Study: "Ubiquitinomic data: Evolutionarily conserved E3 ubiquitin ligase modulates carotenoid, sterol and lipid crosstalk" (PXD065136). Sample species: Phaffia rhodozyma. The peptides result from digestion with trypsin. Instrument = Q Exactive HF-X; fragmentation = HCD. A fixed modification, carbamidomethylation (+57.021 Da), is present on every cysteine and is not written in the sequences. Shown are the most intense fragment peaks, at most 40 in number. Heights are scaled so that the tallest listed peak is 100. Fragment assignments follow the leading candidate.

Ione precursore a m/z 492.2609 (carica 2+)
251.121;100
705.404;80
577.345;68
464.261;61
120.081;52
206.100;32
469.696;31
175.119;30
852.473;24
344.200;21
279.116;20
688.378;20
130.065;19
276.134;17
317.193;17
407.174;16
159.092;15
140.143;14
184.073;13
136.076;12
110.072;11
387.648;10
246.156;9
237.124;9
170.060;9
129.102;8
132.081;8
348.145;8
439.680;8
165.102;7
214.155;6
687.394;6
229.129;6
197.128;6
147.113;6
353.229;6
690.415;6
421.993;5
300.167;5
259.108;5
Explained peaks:
| m/z | ion |
|---|---|
| 175.119 | y1 |
| 246.156 | y2 |
| 317.193 | y3 |
| 464.261 | y4 |
| 577.345 | y5 |
| 705.404 | y6 |
| 852.473 | y7 |
| 279.116 | b2 |
| 407.174 | b3 |
| 229.129 | y2-NH3 |
| 300.167 | y3-NH3 |
| 688.378 | y6-NH3 |
| 251.121 | a2 |
| 276.134 | int FQ |
| 120.081 | F immonium |
Putative peptide: MFQIFAAR, very strong
PTMs: none; Elemental formula: C46H70N12O10S; Precursor error: +1.4 ppm; Bonds covered: 7 of 7; Protein: Stress response protein NST1 (A0A0F7STV3); Organism: Phaffia rhodozyma; Precursor neutral mass: 982.507 Da; Residues whose order the peaks leave open: none